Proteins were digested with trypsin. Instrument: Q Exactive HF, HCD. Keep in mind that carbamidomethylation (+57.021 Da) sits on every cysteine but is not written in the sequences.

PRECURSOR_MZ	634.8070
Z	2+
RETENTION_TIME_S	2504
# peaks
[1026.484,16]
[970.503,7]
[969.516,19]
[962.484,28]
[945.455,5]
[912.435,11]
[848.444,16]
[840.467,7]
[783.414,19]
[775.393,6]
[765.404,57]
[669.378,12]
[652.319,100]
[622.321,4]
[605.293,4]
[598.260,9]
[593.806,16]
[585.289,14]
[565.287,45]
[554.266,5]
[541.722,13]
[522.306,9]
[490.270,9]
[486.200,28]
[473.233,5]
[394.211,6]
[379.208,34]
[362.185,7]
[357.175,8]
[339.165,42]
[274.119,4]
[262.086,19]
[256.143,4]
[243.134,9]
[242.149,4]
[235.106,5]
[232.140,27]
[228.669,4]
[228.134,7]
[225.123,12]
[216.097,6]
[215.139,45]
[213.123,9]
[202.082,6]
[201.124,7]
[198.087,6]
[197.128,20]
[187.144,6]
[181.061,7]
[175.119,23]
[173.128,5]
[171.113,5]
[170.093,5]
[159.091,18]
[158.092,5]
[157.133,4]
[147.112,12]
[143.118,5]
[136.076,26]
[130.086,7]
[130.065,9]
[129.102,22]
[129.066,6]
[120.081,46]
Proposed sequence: ELNM[Oxidation]LSWFGR
ID confidence: 0.99
Runners-up: nothing close
Mass error: -2.0 ppm; Intensity explained: 64%; Cleavages seen: 8 of 9; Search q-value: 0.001
Peaks accounted for: 652.319 (y5) | 765.404 (y6) | 120.081 (F immonium) | 565.287 (y4) | 215.139 (a2) | 339.165 (b3-18) | 379.208 (y3) | 962.484 (y8-64) | 486.200 (b4-18) | 232.140 (y2) | 175.119 (y1) | 262.086 (int(NM[Oxidation])) | 159.091 (W immonium) | 848.444 (y7-64) | 1026.484 (y8) | 225.123 (b2-18) | 912.435 (y7) | 243.134 (b2) | 357.175 (b3) | 201.124 (int(LS)) | 362.185 (y3-17) | 228.134 (int(LN)) | 158.092 (y1-17) | 173.128 (int(LS-28)) | 274.119 (int(SW))